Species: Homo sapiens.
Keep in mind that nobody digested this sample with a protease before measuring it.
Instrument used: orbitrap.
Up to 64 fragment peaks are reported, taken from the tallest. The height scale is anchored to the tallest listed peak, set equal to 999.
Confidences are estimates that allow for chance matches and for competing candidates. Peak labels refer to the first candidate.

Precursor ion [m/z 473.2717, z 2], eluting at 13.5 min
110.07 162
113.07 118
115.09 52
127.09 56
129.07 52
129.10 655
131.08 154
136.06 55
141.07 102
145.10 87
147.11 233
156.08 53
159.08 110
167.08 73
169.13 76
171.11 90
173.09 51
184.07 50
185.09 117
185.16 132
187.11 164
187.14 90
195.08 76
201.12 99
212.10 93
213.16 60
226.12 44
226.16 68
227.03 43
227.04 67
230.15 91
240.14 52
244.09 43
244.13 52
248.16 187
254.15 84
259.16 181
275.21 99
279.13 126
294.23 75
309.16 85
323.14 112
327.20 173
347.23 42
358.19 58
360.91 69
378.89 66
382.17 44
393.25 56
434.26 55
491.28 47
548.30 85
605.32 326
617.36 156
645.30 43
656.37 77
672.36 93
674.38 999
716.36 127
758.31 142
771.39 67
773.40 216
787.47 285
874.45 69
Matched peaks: 147.11 y1; 275.21 y2; 617.36 y6; 674.38 y7; 787.47 y8; 159.08 b2; 129.10 y1-H2O; 656.37 y7-H2O; 141.07 b2-H2O; 254.15 b3-H2O; 131.08 a2; 327.20 internal PTK
Top hit: GTLGGSPTKK, probability 0.99
Modified residues: none
Error: -0.3 ppm
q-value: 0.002
From protein: Centrosomal protein of 164 kDa (CEP164, Q9UPV0)
Position in protein: 1208-1217
Protein's organism: Homo sapiens
Stretches of unproven order: G1-T2, G5-T8